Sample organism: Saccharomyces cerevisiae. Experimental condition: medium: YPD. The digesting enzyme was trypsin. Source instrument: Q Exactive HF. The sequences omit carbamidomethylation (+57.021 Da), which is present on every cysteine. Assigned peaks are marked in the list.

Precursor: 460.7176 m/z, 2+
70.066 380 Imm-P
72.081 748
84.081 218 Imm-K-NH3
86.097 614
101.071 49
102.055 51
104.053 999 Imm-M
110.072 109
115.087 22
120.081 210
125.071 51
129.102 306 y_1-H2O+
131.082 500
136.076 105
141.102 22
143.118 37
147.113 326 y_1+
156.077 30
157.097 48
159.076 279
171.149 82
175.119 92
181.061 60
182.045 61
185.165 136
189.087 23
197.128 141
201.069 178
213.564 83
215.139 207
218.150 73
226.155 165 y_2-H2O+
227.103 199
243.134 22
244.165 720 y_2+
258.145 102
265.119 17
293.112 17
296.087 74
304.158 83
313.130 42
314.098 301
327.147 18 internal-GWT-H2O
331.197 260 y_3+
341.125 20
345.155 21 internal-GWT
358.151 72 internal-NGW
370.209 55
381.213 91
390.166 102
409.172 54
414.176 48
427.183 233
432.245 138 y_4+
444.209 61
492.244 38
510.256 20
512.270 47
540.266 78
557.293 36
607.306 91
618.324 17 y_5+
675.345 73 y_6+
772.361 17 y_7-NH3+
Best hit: MNGWTSPK - 99%
Modified residues: none | Chemical formula: C40H61N11O12S | Mass error: -1.7 ppm | Intensity explained: 39% | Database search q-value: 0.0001 | From protein: Aconitate hydratase, mitochondrial (ACO1, P19414) | Protein's organism: Saccharomyces cerevisiae | Neutral mass: 919.421 Da